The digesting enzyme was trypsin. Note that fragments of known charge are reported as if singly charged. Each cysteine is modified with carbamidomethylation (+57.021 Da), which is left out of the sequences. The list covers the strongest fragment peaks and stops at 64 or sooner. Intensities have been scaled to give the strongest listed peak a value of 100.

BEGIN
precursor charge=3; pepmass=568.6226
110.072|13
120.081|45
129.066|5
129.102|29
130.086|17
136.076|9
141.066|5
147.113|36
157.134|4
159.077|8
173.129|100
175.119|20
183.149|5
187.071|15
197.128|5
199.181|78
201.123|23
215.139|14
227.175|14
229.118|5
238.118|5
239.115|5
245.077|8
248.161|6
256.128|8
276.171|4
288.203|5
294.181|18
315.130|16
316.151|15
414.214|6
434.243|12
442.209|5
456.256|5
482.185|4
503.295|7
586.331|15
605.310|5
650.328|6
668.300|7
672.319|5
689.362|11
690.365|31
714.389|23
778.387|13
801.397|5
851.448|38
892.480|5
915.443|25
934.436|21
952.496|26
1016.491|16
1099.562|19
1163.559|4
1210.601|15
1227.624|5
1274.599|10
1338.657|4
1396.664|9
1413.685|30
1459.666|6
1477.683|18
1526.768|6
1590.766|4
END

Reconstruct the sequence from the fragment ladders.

The precursor is at m/z 568.6226, its charge is 3+, and its neutral mass is 1702.846 Da.

y ladder as read from the C-terminus, with water plus a proton (19.018) as the base:
y1 175.119: +156.101 = R
y2 288.203: +113.084 = L/I
y4 503.295: +215.092 = possibly N + T, or Q + S (order not shown)
y5 650.328: +147.033 = M(+15.99)
y6 778.387: +128.059 = Q
y7 915.443: +137.056 = H
y8 1016.491: +101.048 = T
y9 1163.559: +147.068 = F
y 1477.683: +314.124 = possibly Q + W (order not shown)
y 1590.766: +113.083 = L/I
The gap from the last y ion to the whole peptide (MH+) is 113.09, which corresponds to L/I

Sequence with mass gaps: LL<gap 314.124>FTHQM[+15.9949]<gap 215.092>LR. L is written for L/I.

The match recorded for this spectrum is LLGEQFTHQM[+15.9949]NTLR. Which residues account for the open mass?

GEQ accounts for the 314.124 gap (calc. 314.123).
NT accounts for the 215.092 gap (calc. 215.091).
Total: 1702.846 Da calculated, 1702.846 Da from the precursor.

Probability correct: 99%
Peak labels: 175.119 y1, 288.203 y2, 503.295 y4, 650.328 y5, 778.387 y6, 915.443 y7, 1016.491 y8, 1163.559 y9, 1477.683 y12, 1590.766 y13, 227.175 b2, 586.331 y5-CH4SO, 714.389 y6-CH4SO, 851.448 y7-CH4SO, 952.496 y8-CH4SO, 1099.562 y9-CH4SO, 1227.624 y10-CH4SO, 1274.599 y10-NH3, 1413.685 y12-CH4SO, 1459.666 y12-H2O, 1526.768 y13-CH4SO, 199.181 a2, 315.130 int. GEQ, 110.072 imm H, 120.081 imm F